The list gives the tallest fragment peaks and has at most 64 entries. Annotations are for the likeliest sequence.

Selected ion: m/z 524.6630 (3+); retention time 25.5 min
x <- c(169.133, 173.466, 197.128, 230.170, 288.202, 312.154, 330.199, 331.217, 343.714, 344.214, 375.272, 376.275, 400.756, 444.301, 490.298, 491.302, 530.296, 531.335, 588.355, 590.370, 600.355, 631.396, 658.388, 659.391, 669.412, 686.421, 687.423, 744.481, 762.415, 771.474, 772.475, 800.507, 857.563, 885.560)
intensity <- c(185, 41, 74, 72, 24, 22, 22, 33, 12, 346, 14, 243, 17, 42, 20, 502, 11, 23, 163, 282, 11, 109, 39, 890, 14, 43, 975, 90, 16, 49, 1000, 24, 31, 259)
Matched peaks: 376.275 is y1+ | 491.302 is y2+ | 590.370 is y3+ | 687.423 is y4+ | 344.214 is y4++ | 800.507 is y5+ | 400.756 is y5++ | 331.217 is b1+ | 444.301 is b2+ | 531.335 is b3+ | 588.355 is b4+ | 659.391 is b5+ | 772.475 is b6+ | 885.560 is b7+ | 669.412 is y4-H2O+ | 631.396 is a5+ | 744.481 is a6+ | 857.563 is a7+ | 169.133 is internal PV-CO | 197.128 is internal PV | 312.154 is internal PVD | 230.170 is intact tag
Interpretation: (tmt)-TISGALLPVDK(tmt), 99%
Modified residues: a TMT 6/10/11-plex tag on the N-terminus and a TMT 6/10/11-plex tag on K11; Calculated mass: 1570.9700 Da; Explained intensity: 95%; Cleavages seen: 10 of 10; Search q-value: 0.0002; Protein match: Uncharacterized protein (CTHT_0071030, G0SFJ2); Location: 264-274; Protein's organism: Chaetomium thermophilum; Precursor neutral mass: 1570.967 Da

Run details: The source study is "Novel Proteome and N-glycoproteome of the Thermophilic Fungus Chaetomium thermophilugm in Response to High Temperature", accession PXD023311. Sample from Thermochaetoides thermophila. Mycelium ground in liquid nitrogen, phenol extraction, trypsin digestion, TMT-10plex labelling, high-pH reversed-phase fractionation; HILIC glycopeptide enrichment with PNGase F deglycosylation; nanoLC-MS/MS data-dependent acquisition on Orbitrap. Sample conditions: strain: CGMCC 3.17990; material: mycelium; medium: CCM medium; time: 3 days growth; temperature: 30, 50 and 55 °C mixed in one TMT set; fraction: 15. Protease used: trypsin. The peptide ions were fragmented by HCD; the mass spectrometer was Q Exactive Plus.